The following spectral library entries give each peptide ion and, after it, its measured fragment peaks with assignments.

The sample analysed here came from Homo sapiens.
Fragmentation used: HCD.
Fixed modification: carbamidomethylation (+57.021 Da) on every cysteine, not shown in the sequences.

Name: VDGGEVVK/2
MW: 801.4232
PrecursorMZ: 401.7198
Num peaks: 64
60.045 5
60.056 2
70.066 11
72.082 100 imm V
74.061 3
84.045 6 imm E-H2O
84.081 13 imm K-NH3
86.097 54
87.056 3
88.040 4 imm D
101.072 2
102.055 8 imm E
110.072 5
112.087 3
115.087 4
120.081 4
127.087 2
129.102 14 y1-H2O
130.087 7 y1-NH3
136.076 3
143.082 2
143.118 7
147.113 12 y1
155.082 6
157.134 5
158.093 2
169.097 6
171.113 4
173.092 4
175.119 17
183.077 4
185.128 3
187.108 14 a2
201.086 2
201.124 2
215.103 12 b2
217.137 6
218.151 3
244.093 2 int GGE
244.165 5
246.182 5 y2
272.170 3
279.654 5
288.203 4
296.161 3
343.162 4 int GGEV
359.120 3 int DGGE
384.233 2
392.724 4
393.210 3 precursor-NH3++
409.704 11
445.222 17
458.190 4 b5
501.763 3
513.281 3
558.302 5
562.273 2
588.336 27 y6
672.298 2
685.351 5 y7-H2O
691.320 2
703.362 37 y7
747.360 2
818.400 2
ID confidence: high, 98%

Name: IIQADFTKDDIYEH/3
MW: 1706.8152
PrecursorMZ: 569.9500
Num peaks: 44
110.067 4
110.073 40 imm H
111.485 4
120.082 27 imm F
129.103 13
136.077 11 imm Y
138.290 4
140.638 5
155.081 5
156.077 100 y1
199.182 91 a2
227.176 10 b2
230.150 6 int TK
242.151 7 int IQ
249.100 8
267.109 16 y2-H2O
274.016 9
284.011 9
285.121 7 y2
290.954 6
347.391 6
352.980 9
448.185 16 y3
561.766 16
641.779 7
669.099 8
677.302 32 y11++
732.318 23
732.831 61
733.321 59
741.331 30 y12++
765.355 8
791.324 12 y6
797.877 10 y13++
798.382 11 y13++ M+1
865.406 10
872.520 14
904.380 10
930.199 9
1012.480 8
1020.469 9 y8
1034.476 9
1257.290 9
1283.579 10
ID confidence: high, 99%

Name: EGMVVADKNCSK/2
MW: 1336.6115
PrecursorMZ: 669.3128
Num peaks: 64
120.081 17
129.102 39 y1-H2O
130.050 12
136.076 14
147.077 28
147.113 16 y1
169.061 28 b2-H2O
171.150 13
175.119 38
184.072 13
185.093 17
187.071 55 b2
196.072 13
199.108 11
203.122 16
224.103 11
226.120 19
229.094 16
244.166 22
281.090 11
284.172 12
298.116 14
300.102 24 b3-H2O
303.177 12
318.112 97 b3
338.185 15
354.142 40
371.177 26
389.187 16 a4
394.177 19 y3
399.171 18 b4-H2O
417.182 13 b4
425.169 16
508.217 29 y4
546.269 13
576.289 17 y10++
604.286 19
605.276 17
636.314 39 y5
651.329 12
657.346 22
660.314 20 precursor-H2O++
716.345 14
732.363 79
751.344 31 y6
761.370 12
773.366 17
774.355 12
787.883 12
816.398 17
822.376 100 y7
830.385 33
831.379 35
844.901 20
869.428 21
888.924 20
917.418 34
918.412 36
921.446 62 y8
961.464 32
989.456 38
1014.469 34
1020.518 18 y9
1189.576 13
ID confidence: high, 99%

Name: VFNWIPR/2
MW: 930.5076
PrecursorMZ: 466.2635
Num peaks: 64
70.066 21 imm P
72.082 95 imm V
74.061 4
84.045 7
84.081 12
86.097 100 imm L/I
87.045 5
87.056 8 imm N
88.040 5
89.060 35
101.071 7
102.055 6
110.072 6
111.044 3
116.058 4
120.081 75 imm F
129.102 17
130.065 5
130.086 5
133.086 24
136.076 8
143.118 4
147.113 12
151.096 4
155.070 6
159.092 5 imm W
173.129 3
175.119 12 y1
177.112 10
187.145 3
195.123 4
199.181 7
201.124 5
216.044 5
219.149 68 a2
233.130 2
234.124 4 int FN-CO
239.149 3
247.144 22 b2
255.145 4 y2-NH3
262.118 15 int FN
272.172 24 y2
273.135 4 int NW-CO
283.177 4
301.130 4 int NW
319.139 2
326.166 3
329.192 8
361.186 7 b3
370.159 4
385.256 20 y3
416.731 3 y6++
457.751 8 precursor-NH3++
462.265 4
571.336 33 y4
619.390 8
642.377 4
642.888 3
668.352 8 y5-NH3
685.377 86 y5
703.407 3
718.461 2
815.417 5 y6-NH3
832.448 24 y6
ID confidence: high, 99%